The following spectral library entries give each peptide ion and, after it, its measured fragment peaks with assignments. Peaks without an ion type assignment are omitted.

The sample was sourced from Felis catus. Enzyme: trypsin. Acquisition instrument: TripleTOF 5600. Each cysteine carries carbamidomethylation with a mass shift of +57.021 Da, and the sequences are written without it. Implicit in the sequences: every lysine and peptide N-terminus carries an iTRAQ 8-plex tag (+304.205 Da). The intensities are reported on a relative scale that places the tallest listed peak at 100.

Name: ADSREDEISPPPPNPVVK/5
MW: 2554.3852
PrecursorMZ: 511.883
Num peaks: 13
309.156 48 internal PPN
376.250 32 b1
406.207 35 internal PPPN
451.318 91 y1
488.206 29 internal DSRE
489.741 48 b6(2+)
491.277 54 b2
503.263 44 internal PPPPN
505.280 20 internal PPNPV
527.838 23 y7(2+)
554.260 100 b7(2+)
610.806 35 b8(2+)
654.324 51 b9(2+)
Certainty: 0.99

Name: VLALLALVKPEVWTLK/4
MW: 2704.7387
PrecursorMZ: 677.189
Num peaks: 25
159.092 7 imm(W)
199.108 6 internal PE-CO
227.102 20 internal PE
298.214 5 internal LAL
305.210 18 whole tag
326.171 14 internal PEV
376.286 8 a1
404.277 52 b1
451.316 32 y1
489.376 3 a2
517.362 44 b2
532.375 5 internal VK
560.409 5 a3
564.402 16 y2
588.397 100 b3
665.444 14 y3
701.482 91 b4
716.495 7 internal ALVK
758.465 4 internal VKPE
814.566 28 b5
851.535 6 y4
885.604 26 b6
950.594 4 y5
998.700 6 b7
1176.712 7 y7
Certainty: 0.99

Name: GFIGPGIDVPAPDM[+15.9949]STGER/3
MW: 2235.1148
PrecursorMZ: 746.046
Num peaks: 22
141.101 24 internal PA-CO
155.081 14 internal GP
169.096 12 internal PA
175.119 23 y1
213.089 10 internal PD
362.233 41 b1
383.192 37 internal PGID
481.308 52 a2
509.302 100 b2
549.262 13 y5
594.389 20 a3
679.409 80 b4
696.289 14 y6
811.325 10 y7
833.486 46 b6
844.382 9 y8-CH4SO
908.379 21 y8
915.419 10 y9-CH4SO
946.564 6 b7
979.415 7 y9
1061.588 60 b8
1076.475 35 y10
Certainty: 0.99

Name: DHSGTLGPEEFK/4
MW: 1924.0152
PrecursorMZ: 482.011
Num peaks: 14
110.072 100 imm(H)
342.170 16 b4-H2O(2+)
351.180 17 b4(2+)
401.706 26 b5(2+)
420.238 60 b1
451.317 64 y1
529.311 17 a2
557.296 35 b2
598.392 23 y2
616.335 14 a3
644.332 21 b3
784.385 66 b5-H2O
802.398 16 b5
897.456 11 b6-H2O
Certainty: 0.99

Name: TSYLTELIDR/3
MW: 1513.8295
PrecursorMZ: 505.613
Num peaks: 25
102.056 8 imm(E)
136.074 99 imm(Y)
158.091 12 y1-NH3
175.119 100 y1
197.127 16 internal LT-H2O
203.101 22 internal TE-CO
215.140 19 internal LT
229.118 8 internal ID
231.097 34 internal TE
243.132 9 internal EL
273.122 25 y2-NH3
290.144 26 y2
386.201 14 y3-NH3
403.233 49 y3
475.288 58 b2-H2O
493.285 46 b2
516.311 52 y4
628.354 46 a3
638.342 26 b3-H2O
656.357 40 b3
746.398 48 y6
769.450 11 b4
841.476 11 y7-H2O
852.483 17 b5-H2O
859.495 11 y7
Certainty: 0.99

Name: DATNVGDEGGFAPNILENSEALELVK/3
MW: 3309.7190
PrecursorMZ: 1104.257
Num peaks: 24
212.104 73 internal PN
305.211 14 whole tag
420.243 17 b1
451.317 100 y1
491.268 17 b2
550.380 45 y2
567.313 15 internal PNILE
574.309 15 b3-H2O
592.325 24 b3
663.473 32 y3
706.366 49 b4
792.514 23 y4
805.440 42 b5
862.463 22 b6
960.472 10 b7-NH3
977.491 50 b7
1106.509 46 b8
1163.566 16 b9
1192.702 27 y8
1202.572 24 b10-H2O
1220.571 33 b10
1367.646 25 b11
1421.653 13 b12-NH3
1438.689 71 b12
Certainty: 0.99